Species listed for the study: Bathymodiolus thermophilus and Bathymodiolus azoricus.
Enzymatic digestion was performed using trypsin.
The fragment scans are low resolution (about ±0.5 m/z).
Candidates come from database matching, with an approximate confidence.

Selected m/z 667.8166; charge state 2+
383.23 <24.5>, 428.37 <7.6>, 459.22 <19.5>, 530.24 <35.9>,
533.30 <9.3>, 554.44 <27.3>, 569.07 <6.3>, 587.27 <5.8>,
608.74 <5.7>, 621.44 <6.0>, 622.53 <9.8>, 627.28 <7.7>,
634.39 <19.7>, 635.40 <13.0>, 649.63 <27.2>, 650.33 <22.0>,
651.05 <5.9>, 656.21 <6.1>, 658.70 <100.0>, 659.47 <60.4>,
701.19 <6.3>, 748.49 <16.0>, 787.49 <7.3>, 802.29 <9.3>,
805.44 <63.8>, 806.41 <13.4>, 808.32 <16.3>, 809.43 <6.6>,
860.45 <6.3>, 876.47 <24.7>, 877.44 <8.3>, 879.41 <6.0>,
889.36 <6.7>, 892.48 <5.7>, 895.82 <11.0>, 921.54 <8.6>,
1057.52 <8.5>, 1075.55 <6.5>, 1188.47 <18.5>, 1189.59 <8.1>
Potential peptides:
* [Gln->pyro-Glu]-QTDMAGNTSSVLK 99%
Monoisotopic mass: 1333.6184 Da
Explained intensity: 58%
Bonds covered: 8 of 12
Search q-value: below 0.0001
Measured neutral mass: 1333.619 Da
Stretches of unproven order: Q1-M4, S10-V11
Ion assignments:
383.23 <24.5> (none), 428.37 <7.6> (y4-18), 459.22 <19.5> (b4), 530.24 <35.9> (b5),
533.30 <9.3> (y5), 554.44 <27.3> (none), 569.07 <6.3> (b6-18), 587.27 <5.8> (b6),
608.74 <5.7> (none), 621.44 <6.0> (none), 622.53 <9.8> (none), 627.28 <7.7> (none),
634.39 <19.7> (y6), 635.40 <13.0> (none), 649.63 <27.2> (none), 650.33 <22.0> (none),
651.05 <5.9> (none), 656.21 <6.1> (none), 658.70 <100.0> (p-18^2), 659.47 <60.4> (none),
701.19 <6.3> (b7), 748.49 <16.0> (y7), 787.49 <7.3> (y8-18), 802.29 <9.3> (b8),
805.44 <63.8> (y8), 806.41 <13.4> (y8 13C), 808.32 <16.3> (none), 809.43 <6.6> (none),
860.45 <6.3> (none), 876.47 <24.7> (y9), 877.44 <8.3> (y9 13C), 879.41 <6.0> (none),
889.36 <6.7> (b9), 892.48 <5.7> (none), 895.82 <11.0> (none), 921.54 <8.6> (none),
1057.52 <8.5> (none), 1075.55 <6.5> (b11), 1188.47 <18.5> (b12), 1189.59 <8.1> (b12 13C)